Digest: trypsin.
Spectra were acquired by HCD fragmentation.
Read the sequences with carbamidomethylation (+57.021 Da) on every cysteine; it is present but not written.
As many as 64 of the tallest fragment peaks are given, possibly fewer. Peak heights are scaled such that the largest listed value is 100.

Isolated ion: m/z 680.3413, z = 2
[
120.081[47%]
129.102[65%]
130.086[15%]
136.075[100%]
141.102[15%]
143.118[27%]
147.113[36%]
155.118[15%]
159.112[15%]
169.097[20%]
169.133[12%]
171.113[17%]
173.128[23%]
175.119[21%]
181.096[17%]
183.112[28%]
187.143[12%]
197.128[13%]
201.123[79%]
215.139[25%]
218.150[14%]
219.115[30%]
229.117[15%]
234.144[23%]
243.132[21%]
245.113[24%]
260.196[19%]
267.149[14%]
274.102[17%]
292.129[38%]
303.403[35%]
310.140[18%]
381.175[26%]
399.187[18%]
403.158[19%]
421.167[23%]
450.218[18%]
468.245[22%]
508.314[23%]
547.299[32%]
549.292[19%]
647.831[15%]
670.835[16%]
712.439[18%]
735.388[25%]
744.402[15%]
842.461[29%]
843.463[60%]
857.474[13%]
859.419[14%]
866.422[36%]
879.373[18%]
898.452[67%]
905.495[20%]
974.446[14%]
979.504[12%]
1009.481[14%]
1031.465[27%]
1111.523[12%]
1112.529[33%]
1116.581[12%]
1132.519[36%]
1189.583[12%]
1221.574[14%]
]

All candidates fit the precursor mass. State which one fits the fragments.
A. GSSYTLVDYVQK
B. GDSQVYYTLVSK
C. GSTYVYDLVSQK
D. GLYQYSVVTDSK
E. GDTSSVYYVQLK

D - GLYQYSVVTDSK.

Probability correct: 99%
Marked peaks:
- 129.102: y1-H2O
- 130.086: y1-NH3
- 136.075: Imm-Y
- 143.118: a2
- 147.113: y1
- 171.113: b2
- 234.144: y2
- 450.218: y4
- 549.292: y5
- 735.388: y7
- 898.452: y8
- 1009.481: y9-NH3
- 1189.583: y10